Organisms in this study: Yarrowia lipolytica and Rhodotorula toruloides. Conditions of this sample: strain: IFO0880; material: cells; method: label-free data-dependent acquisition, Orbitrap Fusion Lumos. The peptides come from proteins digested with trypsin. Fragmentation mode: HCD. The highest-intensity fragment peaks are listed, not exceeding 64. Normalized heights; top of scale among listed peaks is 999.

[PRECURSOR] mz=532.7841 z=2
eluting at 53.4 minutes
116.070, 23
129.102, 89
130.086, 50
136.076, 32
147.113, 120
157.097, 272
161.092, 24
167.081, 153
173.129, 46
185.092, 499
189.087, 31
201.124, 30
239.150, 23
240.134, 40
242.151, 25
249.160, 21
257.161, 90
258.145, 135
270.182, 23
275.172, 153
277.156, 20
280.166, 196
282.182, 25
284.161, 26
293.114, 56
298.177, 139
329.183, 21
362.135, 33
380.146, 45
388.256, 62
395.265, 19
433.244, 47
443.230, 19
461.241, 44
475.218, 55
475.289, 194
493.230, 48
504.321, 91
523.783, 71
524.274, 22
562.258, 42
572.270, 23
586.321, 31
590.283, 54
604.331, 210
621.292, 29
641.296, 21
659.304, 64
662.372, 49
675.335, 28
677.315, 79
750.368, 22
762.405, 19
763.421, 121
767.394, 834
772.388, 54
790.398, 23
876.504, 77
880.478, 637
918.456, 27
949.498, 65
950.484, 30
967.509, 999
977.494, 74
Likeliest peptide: PSIYESIQK (99%)
Chemical formula: C48H77N11O16
Intensity explained: 88%
Cleavages seen: 8 of 8
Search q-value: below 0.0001
Measured neutral mass: 1063.554 Da
Peptide ends: one end was not made by the enzyme
Residues the ladder does not order: none
Identified fragments:
m/z 129.102: y1-H2O
m/z 130.086: y1-NH3
m/z 136.076: immonium Y
m/z 147.113: y1
m/z 157.097: a2
m/z 167.081: b2-H2O
m/z 173.129: int. SI-CO
m/z 185.092: b2
m/z 201.124: int. SI
m/z 242.151: int. IQ
m/z 249.160: int. IY-CO
m/z 257.161: y2-H2O
m/z 258.145: y2-NH3
m/z 270.182: a3
m/z 275.172: y2
m/z 277.156: int. IY
m/z 280.166: b3-H2O
m/z 293.114: int. YE
m/z 298.177: b3
m/z 329.183: int. SIQ
m/z 362.135: int. YES-H2O
m/z 380.146: int. YES
m/z 388.256: y3
m/z 433.244: a4
m/z 443.230: b4-H2O
m/z 461.241: b4
m/z 475.289: y4
m/z 493.230: int. SIYE
m/z 523.783: precursor-H2O^2
m/z 524.274: precursor-NH3^2
m/z 572.270: b5-H2O
m/z 586.321: y5-H2O
m/z 590.283: b5
m/z 604.331: y5
m/z 659.304: b6-H2O
m/z 677.315: b6
m/z 750.368: y6-NH3
m/z 762.405: a7
m/z 767.394: y6
m/z 772.388: b7-H2O
m/z 790.398: b7
m/z 880.478: y7
m/z 918.456: b8
m/z 949.498: y8-H2O
m/z 950.484: y8-NH3
m/z 967.509: y8